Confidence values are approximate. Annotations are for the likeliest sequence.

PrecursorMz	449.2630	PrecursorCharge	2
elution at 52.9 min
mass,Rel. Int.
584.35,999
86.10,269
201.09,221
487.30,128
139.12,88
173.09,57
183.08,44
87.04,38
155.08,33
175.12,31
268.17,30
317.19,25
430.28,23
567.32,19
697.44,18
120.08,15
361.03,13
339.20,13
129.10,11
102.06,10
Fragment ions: {"175.12": "y1", "317.19": "y3", "430.28": "y4", "487.30": "y5", "584.35": "y6", "697.44": "y7", "201.09": "b2", "567.32": "y6-NH3", "183.08": "b2-H2O", "102.06": "a1", "173.09": "a2", "155.08": "PG internal", "268.17": "IPG internal", "339.20": "AIPG internal", "86.10": "Imm-L/I"}
Likeliest peptide: EAIPGLAAR, 99%
Mods: none; Molecular formula: C39H68N12O12; Precursor mass error: +3.9 ppm; Backbone bonds with an ion: 6 of 8; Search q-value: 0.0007; From protein: Zinc finger protein 775 (ZNF775, Q96BV0); Position in protein: 407-415; Organism: Homo sapiens

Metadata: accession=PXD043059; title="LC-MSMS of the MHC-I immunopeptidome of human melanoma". The sample was prepared from Homo sapiens. Sample conditions: extract: MHC class I immunoprecipitated peptides. Enzyme field: none; sample not digested. For these measurements the instrument was orbitrap.